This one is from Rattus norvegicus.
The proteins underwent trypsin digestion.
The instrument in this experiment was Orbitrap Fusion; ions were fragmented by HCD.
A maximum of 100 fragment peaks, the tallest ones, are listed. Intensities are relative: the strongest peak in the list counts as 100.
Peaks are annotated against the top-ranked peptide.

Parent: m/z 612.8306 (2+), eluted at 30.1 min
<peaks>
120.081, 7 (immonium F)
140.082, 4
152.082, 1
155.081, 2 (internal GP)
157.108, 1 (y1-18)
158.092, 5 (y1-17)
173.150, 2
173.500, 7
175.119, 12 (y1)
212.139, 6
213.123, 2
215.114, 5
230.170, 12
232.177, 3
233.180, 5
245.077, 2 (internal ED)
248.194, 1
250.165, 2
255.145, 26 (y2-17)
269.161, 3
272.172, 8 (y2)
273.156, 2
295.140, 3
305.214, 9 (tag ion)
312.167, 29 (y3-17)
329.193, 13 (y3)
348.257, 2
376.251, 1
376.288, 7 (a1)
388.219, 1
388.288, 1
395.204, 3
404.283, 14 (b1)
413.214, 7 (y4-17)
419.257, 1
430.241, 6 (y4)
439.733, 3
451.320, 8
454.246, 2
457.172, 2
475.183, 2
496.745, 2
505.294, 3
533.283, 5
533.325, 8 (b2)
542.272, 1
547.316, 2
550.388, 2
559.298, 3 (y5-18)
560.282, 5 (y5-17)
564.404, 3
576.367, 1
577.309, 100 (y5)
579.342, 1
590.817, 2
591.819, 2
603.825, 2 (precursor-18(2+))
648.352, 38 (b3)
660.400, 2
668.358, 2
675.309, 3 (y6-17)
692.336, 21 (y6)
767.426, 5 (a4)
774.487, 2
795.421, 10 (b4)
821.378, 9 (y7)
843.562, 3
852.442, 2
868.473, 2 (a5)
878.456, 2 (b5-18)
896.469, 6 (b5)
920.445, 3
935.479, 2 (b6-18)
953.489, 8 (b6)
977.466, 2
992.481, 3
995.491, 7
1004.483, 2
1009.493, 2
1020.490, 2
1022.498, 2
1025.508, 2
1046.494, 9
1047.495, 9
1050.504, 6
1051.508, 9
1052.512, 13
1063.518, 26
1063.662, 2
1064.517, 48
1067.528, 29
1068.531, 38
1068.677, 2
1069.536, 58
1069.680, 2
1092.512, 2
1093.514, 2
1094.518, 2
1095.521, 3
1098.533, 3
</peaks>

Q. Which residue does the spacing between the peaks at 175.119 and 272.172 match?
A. The gap amounts to 97.053; the matching residue is proline (P) at residue mass 97.053.

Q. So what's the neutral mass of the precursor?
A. The value is 1223.647 Da, the product of (m/z − 1.00728) and 2.

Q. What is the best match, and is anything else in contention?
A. [TMTpro]-VEDFTGPR, high